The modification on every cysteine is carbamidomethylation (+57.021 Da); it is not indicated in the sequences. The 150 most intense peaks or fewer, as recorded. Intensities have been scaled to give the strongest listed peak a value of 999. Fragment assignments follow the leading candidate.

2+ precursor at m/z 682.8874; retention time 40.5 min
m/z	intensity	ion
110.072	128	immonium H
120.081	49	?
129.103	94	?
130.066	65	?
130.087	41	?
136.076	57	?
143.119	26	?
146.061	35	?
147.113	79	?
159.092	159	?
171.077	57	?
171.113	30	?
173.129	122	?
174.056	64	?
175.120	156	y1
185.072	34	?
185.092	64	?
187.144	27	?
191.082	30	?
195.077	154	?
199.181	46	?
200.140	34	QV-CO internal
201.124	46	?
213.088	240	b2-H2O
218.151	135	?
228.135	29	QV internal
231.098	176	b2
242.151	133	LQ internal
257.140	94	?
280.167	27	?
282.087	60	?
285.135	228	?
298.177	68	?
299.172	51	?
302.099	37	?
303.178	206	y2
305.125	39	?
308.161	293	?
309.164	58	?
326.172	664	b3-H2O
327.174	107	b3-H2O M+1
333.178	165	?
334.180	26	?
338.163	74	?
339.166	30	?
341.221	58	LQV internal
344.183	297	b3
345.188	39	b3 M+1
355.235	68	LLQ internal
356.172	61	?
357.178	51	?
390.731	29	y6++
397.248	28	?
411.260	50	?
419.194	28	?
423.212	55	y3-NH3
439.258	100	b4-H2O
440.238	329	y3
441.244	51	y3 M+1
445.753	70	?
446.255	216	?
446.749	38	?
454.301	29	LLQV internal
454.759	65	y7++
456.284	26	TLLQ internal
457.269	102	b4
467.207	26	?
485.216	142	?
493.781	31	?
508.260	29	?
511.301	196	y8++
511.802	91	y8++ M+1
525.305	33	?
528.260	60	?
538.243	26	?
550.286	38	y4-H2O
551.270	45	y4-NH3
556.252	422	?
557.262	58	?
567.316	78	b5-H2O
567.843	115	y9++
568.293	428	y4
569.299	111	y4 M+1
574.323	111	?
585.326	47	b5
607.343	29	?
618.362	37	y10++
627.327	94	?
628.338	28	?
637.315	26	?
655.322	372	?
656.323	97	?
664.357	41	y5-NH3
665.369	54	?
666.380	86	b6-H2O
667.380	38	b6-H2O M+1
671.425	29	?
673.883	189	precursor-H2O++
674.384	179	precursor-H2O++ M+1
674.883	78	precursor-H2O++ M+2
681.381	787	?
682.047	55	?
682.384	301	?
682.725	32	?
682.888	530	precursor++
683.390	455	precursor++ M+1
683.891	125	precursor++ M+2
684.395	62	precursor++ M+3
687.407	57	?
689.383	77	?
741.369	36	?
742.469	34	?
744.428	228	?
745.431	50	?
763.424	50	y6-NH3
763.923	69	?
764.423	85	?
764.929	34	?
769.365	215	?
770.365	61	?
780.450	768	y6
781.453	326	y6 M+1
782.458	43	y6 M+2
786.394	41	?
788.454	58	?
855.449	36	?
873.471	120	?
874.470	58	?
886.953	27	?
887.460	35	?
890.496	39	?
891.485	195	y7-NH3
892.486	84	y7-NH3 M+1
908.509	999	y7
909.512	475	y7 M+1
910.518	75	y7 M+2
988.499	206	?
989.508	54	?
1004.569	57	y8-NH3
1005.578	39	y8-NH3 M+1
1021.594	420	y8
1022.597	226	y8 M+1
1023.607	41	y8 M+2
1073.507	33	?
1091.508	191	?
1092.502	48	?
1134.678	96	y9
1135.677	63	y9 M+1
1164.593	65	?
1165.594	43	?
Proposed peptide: (ac)-STLLQVLQHQR (confidence 99%)
Modifications: acetylation on the N-terminus; Chemical formula: C59H101N19O18; Calculated monoisotopic mass: 1363.7572 Da; Precursor error: +2.2 ppm; Bonds covered: 9 of 10; Neutral mass: 1363.760 Da; Order not fixed by the main ion series: V6-L7

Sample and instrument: This one is from Homo sapiens. Protein cleavage by trypsin. Fragmentation mode: HCD.